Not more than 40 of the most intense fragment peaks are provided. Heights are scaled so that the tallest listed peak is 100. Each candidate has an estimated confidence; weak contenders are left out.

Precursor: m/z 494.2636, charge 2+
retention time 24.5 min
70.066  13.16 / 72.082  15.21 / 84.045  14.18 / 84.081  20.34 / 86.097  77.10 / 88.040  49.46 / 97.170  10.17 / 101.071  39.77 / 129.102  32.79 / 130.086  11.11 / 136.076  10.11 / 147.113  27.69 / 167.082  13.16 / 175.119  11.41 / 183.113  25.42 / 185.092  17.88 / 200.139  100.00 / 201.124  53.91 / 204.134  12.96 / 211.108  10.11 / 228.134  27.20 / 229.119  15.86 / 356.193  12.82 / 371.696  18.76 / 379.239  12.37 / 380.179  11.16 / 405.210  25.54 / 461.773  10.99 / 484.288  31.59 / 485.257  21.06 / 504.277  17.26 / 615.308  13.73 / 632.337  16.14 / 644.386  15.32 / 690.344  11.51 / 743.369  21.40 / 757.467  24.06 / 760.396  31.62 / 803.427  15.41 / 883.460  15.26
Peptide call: NLQQVSNGK
Match confidence: near certain
PTMs: none | Elemental formula: C40H70N14O15 | Mass error: -1.9 ppm | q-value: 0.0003 | Residues whose order the peaks leave open: N1-L2, S6-N7
Labelled peaks:
72.08  Imm-V
84.05  Imm-Q-17
84.08  Imm-K-17
86.10  Imm-L/I
101.07  Imm-Q
129.10  y1-18
130.09  y1-17
147.11  y1
200.14  a2
204.13  y2
211.11  b2-17
228.13  b2
356.19  b3
371.70  y7-18(2+)
405.21  y4
485.26  p-18(2+)
504.28  y5
615.31  y6-17
632.34  y6
743.37  y7-17
760.40  y7

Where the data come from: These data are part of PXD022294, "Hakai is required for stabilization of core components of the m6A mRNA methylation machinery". This one is from Drosophila melanogaster. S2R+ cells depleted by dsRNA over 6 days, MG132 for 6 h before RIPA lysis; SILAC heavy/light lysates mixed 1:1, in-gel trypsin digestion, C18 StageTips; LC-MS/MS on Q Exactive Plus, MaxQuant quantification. Sample details: strain: S2R+; material: cells; genotype: control knockdown (lacZ dsRNA). The peptides result from digestion with trypsin. Instrument: Q Exactive Plus, HCD.